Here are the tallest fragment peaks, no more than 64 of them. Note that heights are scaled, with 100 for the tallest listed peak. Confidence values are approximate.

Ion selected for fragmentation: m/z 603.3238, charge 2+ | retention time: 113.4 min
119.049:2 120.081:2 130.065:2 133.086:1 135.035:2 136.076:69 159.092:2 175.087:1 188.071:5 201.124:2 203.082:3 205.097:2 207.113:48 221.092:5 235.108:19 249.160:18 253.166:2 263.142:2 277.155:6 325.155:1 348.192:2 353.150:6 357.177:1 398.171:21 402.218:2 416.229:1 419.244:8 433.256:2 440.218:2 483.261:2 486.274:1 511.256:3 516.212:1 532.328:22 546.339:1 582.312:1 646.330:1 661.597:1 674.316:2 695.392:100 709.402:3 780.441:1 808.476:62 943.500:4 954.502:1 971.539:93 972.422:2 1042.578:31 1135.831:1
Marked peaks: 263.142 y2 +ML, 419.244 y3 +R, 532.328 y4 +I, 695.392 y5 +Y, 808.476 y6 +L, 971.539 y7 +Y, 486.274 y7(2+), 1042.578 y8 +A, 235.108 b2 +YA, 398.171 b3 +Y, 511.256 b4 +L, 674.316 b5 +Y, 943.500 b7 +IR, 402.218 y3-17, 207.113 a2, 483.261 a4, 249.160 int YL-28, 277.155 int YL, 348.192 int AYL, 433.256 int YIR, 440.218 int YLY, 546.339 int LYIR, 136.076 imm Y
Ranking: {"YAYLYIRML": "firm"}
PTMs: none
Elemental formula: C59H88N12O13S
Calculated monoisotopic mass: 1204.6315 Da
Explained intensity: 90%
Cleavages seen: 7 of 8
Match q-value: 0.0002
Source protein: U5 small nuclear ribonucleoprotein 200 kDa helicase (SNRNP200, O75643)
Neutral mass: 1204.633 Da

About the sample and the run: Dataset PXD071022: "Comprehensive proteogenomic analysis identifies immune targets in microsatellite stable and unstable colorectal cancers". Biological source: Homo sapiens. Conditions of this sample: material: primary tumor tissue (large intestine); clinical group: colorectal adenocarcinoma; extract: HLA class I peptides (W6/32 immunoprecipitation). Protease treatment was omitted before the peptides were measured. Instrument | Orbitrap Ascend.